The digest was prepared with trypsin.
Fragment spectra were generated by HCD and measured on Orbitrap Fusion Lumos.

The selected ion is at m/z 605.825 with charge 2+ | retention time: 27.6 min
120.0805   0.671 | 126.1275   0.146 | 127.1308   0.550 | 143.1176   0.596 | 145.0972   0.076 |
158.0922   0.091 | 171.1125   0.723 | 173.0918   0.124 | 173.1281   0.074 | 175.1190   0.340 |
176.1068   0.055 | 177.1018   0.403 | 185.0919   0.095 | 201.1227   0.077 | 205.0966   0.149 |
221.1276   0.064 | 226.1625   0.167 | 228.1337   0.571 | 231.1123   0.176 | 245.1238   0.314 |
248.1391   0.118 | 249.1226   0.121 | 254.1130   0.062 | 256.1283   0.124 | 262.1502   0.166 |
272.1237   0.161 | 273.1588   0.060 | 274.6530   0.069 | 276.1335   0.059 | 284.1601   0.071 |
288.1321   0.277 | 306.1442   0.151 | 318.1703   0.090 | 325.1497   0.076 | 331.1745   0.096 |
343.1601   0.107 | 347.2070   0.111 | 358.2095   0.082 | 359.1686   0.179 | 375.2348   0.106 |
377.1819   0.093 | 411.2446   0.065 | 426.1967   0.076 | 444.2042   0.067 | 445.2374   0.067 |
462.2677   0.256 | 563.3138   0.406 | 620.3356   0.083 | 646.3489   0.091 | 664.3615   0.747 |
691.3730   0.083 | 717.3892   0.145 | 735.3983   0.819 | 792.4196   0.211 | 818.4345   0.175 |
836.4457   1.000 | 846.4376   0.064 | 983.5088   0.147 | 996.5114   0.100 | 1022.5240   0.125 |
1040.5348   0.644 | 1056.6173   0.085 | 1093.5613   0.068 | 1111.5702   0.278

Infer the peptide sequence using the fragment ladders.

The precursor at m/z 605.825 with charge 2+ has a neutral mass of 1209.635 Da.

For the y series, read from the C-terminus and start from water plus a proton (19.018):
y1 175.1190: +156.1012 = R
y2 262.1502: +87.0312 = S
y3 375.2348: +113.0846 = L/I
y4 462.2677: +87.0329 = S
y5 563.3138: +101.0461 = T
y6 664.3615: +101.0477 = T
y7 735.3983: +71.0368 = A
y8 836.4457: +101.0474 = T
y9 983.5088: +147.0631 = F
y10 1040.5348: +57.0260 = G
y11 1111.5702: +71.0354 = A
The whole peptide (MH+) lies 99.07 above the last y ion, matching V

Take a proton (1.007) as the start and read the b series from the N-terminus:
b2 171.1125: +170.1052 = a mass that would fit A + V, or G + L/I
b3 228.1337: +57.0212 = G

Match: VAGFTATTSISR, calculated mass 1209.635 Da. Caveat: nothing in these steps tells L from I.

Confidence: high
Fragment assignments:
m/z 175.1190: y1
m/z 262.1502: y2
m/z 375.2348: y3
m/z 462.2677: y4
m/z 563.3138: y5
m/z 664.3615: y6
m/z 735.3983: y7
m/z 836.4457: y8
m/z 983.5088: y9
m/z 1040.5348: y10
m/z 1111.5702: y11
m/z 171.1125: b2
m/z 228.1337: b3
m/z 158.0922: y1-NH3
m/z 245.1238: y2-NH3
m/z 358.2095: y3-NH3
m/z 445.2374: y4-NH3
m/z 646.3489: y6-H2O
m/z 717.3892: y7-H2O
m/z 818.4345: y8-H2O
m/z 1022.5240: y10-H2O
m/z 1093.5613: y11-H2O
m/z 143.1176: a2
m/z 145.0972: int. TA-CO
m/z 173.0918: int. TA
m/z 173.1281: int. SI-CO
m/z 177.1018: int. GF-CO
m/z 201.1227: int. SI
m/z 205.0966: int. GF
m/z 221.1276: int. FT-CO
m/z 231.1123: int. FT-H2O
m/z 249.1226: int. FT
m/z 276.1335: int. AGF
m/z 288.1321: int. GFT-H2O
m/z 306.1442: int. GFT
m/z 377.1819: int. AGFT
m/z 120.0805: immonium F